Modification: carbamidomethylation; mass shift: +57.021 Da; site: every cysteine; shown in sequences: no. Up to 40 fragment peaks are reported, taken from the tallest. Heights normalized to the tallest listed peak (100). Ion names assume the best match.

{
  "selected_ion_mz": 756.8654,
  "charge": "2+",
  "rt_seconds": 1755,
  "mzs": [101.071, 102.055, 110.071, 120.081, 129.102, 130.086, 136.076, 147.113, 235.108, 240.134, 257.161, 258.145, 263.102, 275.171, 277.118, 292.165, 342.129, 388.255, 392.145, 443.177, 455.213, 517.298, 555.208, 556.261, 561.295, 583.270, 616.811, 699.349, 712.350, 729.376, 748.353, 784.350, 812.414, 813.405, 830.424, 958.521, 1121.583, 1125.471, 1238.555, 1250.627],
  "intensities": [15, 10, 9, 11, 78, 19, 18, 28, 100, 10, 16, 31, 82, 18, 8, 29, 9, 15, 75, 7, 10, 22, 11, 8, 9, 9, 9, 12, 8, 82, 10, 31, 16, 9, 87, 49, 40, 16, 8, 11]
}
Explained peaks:
* 101.071 = imm Q
* 102.055 = imm E
* 120.081 = imm F
* 129.102 = y1-H2O+
* 130.086 = y1-NH3+
* 136.076 = imm Y
* 147.113 = y1+
* 235.108 = a2+
* 257.161 = y2-H2O+
* 258.145 = y2-NH3+
* 263.102 = b2+
* 275.171 = y2+
* 277.118 = int FE
* 292.165 = int YK
* 342.129 = int PDE
* 388.255 = y3+
* 392.145 = b3+
* 443.177 = int TPDE
* 455.213 = int PDEL
* 517.298 = y4+
* 555.208 = b4+
* 561.295 = y9++
* 583.270 = int PDELQ
* 616.811 = y10-H2O++
* 699.349 = y11++
* 712.350 = y6-NH3+
* 729.376 = y6+
* 748.353 = prec-NH3++
* 784.350 = b6+
* 812.414 = y7-H2O+
* 813.405 = y7-NH3+
* 830.424 = y7+
* 958.521 = y8+
* 1121.583 = y9+
* 1125.471 = b9+
* 1238.555 = b10+
* 1250.627 = y10+
Sequence: DFEYKTPDELQK
Reliability: high, 99%
Modified residues: none
Theoretical neutral mass: 1511.7144 Da
Mass error: +1.2 ppm
Matched intensity: 97%

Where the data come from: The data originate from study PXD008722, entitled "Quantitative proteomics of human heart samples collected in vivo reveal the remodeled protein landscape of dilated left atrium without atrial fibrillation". Sample source (organism): Homo sapiens. Sample details: material: right atrium biopsy; clinical group: mitral valve regurgitation; fraction: 7. Peptides were produced with trypsin as the protease. Instrument: Q Exactive, HCD.